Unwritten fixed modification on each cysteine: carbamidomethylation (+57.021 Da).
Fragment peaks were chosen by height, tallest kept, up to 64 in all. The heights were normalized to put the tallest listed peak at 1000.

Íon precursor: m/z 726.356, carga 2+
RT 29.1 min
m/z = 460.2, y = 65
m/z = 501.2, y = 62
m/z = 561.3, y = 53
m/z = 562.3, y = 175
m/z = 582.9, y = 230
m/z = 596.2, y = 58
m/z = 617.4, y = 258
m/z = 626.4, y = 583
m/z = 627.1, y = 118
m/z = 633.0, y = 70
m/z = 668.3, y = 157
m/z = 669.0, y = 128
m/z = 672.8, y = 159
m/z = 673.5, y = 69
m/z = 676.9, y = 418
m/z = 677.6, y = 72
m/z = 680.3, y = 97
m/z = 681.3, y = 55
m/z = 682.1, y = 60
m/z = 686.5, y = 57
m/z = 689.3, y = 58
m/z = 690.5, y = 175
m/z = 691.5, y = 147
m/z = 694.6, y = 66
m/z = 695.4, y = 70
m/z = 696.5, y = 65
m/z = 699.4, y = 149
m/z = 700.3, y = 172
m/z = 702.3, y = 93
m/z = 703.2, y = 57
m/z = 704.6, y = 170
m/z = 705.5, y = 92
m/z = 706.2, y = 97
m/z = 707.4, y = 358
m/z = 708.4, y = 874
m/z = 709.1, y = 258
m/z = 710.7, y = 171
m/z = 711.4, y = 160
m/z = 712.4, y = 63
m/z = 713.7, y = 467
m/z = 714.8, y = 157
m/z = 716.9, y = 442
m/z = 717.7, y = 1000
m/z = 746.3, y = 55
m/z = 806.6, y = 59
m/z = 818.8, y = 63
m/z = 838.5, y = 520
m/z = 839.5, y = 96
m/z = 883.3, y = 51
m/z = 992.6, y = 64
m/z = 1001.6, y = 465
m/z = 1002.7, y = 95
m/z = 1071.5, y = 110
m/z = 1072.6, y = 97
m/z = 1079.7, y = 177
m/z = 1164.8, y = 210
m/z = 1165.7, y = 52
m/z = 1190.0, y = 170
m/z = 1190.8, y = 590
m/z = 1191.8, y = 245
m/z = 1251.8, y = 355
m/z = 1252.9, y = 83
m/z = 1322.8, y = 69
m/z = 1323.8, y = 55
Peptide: VTSYYFETEGKK
Certainty: high, 99%
Alternatives: none
Modifications: none
Calculated monoisotopic mass: 1450.6980 Da
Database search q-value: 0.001
Source protein: Hexaprenyl pyrophosphate synthase, mitochondrial (COQ1, P18900)
Position in protein: 74-85
Organism: Saccharomyces cerevisiae
Precursor neutral mass: 1450.697 Da
Order taken from the database: F6-E7, T8-K12
Interpreted peaks:
m/z = 460.2, y = 65, label = ?
m/z = 501.2, y = 62, label = y(8)²⁺
m/z = 561.3, y = 53, label = ?
m/z = 562.3, y = 175, label = y(5)
m/z = 582.9, y = 230, label = y(9)²⁺
m/z = 596.2, y = 58, label = b(5)-H2O
m/z = 617.4, y = 258, label = ?
m/z = 626.4, y = 583, label = y(10)²⁺
m/z = 627.1, y = 118, label = ?
m/z = 633.0, y = 70, label = ?
m/z = 668.3, y = 157, label = ?
m/z = 669.0, y = 128, label = ?
m/z = 672.8, y = 159, label = ?
m/z = 673.5, y = 69, label = y(6)-H2O
m/z = 676.9, y = 418, label = y(11)²⁺
m/z = 677.6, y = 72, label = ?
m/z = 680.3, y = 97, label = ?
m/z = 681.3, y = 55, label = ?
m/z = 682.1, y = 60, label = ?
m/z = 686.5, y = 57, label = ?
m/z = 689.3, y = 58, label = ?
m/z = 690.5, y = 175, label = ?
m/z = 691.5, y = 147, label = ?
m/z = 694.6, y = 66, label = ?
m/z = 695.4, y = 70, label = ?
m/z = 696.5, y = 65, label = ?
m/z = 699.4, y = 149, label = ?
m/z = 700.3, y = 172, label = ?
m/z = 702.3, y = 93, label = ?
m/z = 703.2, y = 57, label = ?
m/z = 704.6, y = 170, label = ?
m/z = 705.5, y = 92, label = ?
m/z = 706.2, y = 97, label = ?
m/z = 707.4, y = 358, label = ?
m/z = 708.4, y = 874, label = ?
m/z = 709.1, y = 258, label = ?
m/z = 710.7, y = 171, label = ?
m/z = 711.4, y = 160, label = ?
m/z = 712.4, y = 63, label = ?
m/z = 713.7, y = 467, label = ?
m/z = 714.8, y = 157, label = ?
m/z = 716.9, y = 442, label = ?
m/z = 717.7, y = 1000, label = parent-H2O²⁺
m/z = 746.3, y = 55, label = ?
m/z = 806.6, y = 59, label = ?
m/z = 818.8, y = 63, label = ?
m/z = 838.5, y = 520, label = y(7)
m/z = 839.5, y = 96, label = y(7)+i
m/z = 883.3, y = 51, label = ?
m/z = 992.6, y = 64, label = ?
m/z = 1001.6, y = 465, label = y(8)
m/z = 1002.7, y = 95, label = y(8)+i
m/z = 1071.5, y = 110, label = ?
m/z = 1072.6, y = 97, label = ?
m/z = 1079.7, y = 177, label = ?
m/z = 1164.8, y = 210, label = y(9)
m/z = 1165.7, y = 52, label = y(9)+i
m/z = 1190.0, y = 170, label = ?
m/z = 1190.8, y = 590, label = ?
m/z = 1191.8, y = 245, label = ?
m/z = 1251.8, y = 355, label = y(10)
m/z = 1252.9, y = 83, label = y(10)+i
m/z = 1322.8, y = 69, label = ?
m/z = 1323.8, y = 55, label = ?

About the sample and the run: The sample is from Saccharomyces cerevisiae. The sample: material: daughter cells; treatment: alpha-factor synchronization; time: one cell cycle after G1 release; fraction: fraction 12. Proteolysis was carried out with trypsin. For these measurements the instrument was LTQ Orbitrap. Fragment tolerance: 0.5 m/z.